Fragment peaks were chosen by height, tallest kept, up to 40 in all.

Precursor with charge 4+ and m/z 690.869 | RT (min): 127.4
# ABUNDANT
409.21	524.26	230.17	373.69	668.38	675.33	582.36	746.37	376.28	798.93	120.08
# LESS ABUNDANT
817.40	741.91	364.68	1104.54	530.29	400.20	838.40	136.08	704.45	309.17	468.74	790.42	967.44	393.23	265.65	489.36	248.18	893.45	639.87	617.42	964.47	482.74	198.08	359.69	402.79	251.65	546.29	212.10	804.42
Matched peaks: 376.28: y1 +K[TMT6plex] | 402.79: y3^2 +AK[TMT6plex] | 582.36: y6^2 +TEE | 639.87: y7^2 +D | 668.38: y8^2 +G | 741.91: y9^2 +F | 798.93: y10^2 +N | 393.23: b1 +[TMT6plex]-Y | 530.29: b2 +H | 265.65: b2^2 | 309.17: b3^2 +S | 746.37: b4 +E | 373.69: b4^2 | 817.40: b5 +A | 409.21: b5^2 | 964.47: b6 +F | 482.74: b6^2 | 790.42: y10-17^2 | 364.68: b4-18^2 | 400.20: b5-18^2 | 524.26: b7-18^2 | 120.08: immonium F | 136.08: immonium Y | 230.17: intact tag
Ranking:
#1 [TMT6plex]-YHSEAFTVNFGDTEEAK[TMT6plex]K[TMT6plex]: 99%
Mods: a TMT 6/10/11-plex tag on the N-terminus, a TMT 6/10/11-plex tag on K17 and a TMT 6/10/11-plex tag on K18; Monoisotopic mass: 2759.4375 Da; Share of listed intensity explained: 74%; Backbone bonds with an ion: 13 of 17; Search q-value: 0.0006; Protein match: Alpha-1-antitrypsin (SERPINA1, P01009); Location: 162-179; Organism: Homo sapiens; Residues whose order the peaks leave open: T7-V8, T13-E15, A16-K17

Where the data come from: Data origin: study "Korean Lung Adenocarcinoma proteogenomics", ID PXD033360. The sample analysed here came from Homo sapiens. The sample: material: lung tissue; clinical group: never-smoker lung adenocarcinoma without EGFR or ALK alteration; extract: tryptic peptides, high-pH reversed-phase fraction, global proteome; fraction: 10. enzyme=trypsin. Data were collected with HCD fragmentation on Q Exactive.